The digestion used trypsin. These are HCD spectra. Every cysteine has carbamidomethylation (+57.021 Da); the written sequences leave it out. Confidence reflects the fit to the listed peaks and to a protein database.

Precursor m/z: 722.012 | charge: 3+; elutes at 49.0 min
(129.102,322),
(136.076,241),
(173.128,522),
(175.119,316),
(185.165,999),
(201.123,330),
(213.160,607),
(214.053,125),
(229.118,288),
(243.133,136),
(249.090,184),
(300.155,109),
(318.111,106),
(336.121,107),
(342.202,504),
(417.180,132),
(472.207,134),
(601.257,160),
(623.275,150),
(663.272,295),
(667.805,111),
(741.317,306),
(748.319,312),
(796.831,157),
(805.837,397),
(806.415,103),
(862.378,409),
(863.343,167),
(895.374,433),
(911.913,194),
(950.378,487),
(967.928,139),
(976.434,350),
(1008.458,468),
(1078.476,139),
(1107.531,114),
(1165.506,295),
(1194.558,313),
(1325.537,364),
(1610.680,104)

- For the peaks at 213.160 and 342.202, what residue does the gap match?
  The residue mass of glutamate (E) is 129.043, which matches the gap of 129.042.

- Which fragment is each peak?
  175.12 [y1], 472.21 [y3], 601.26 [y4], 748.32 [y5], 863.34 [y6], 950.38 [y7], 1078.48 [y8], 1165.51 [y9], 1325.54 [y10], 663.27 [y10++], 741.32 [y12++], 1610.68 [y13], 805.84 [y13++], 862.38 [y14++], 911.91 [y15++], 976.43 [y16++], 213.16 [b2], 342.20 [b3], 796.83 [y13-H2O++], 967.93 [y16-NH3++], 185.17 [a2], 201.12 [int(VE-CO)], 229.12 [int(VE)], 243.13 [int(LE)], 300.16 [int(LEG)]

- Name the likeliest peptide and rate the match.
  {"LVEVLEGVCSKSDFECHR": 0.99}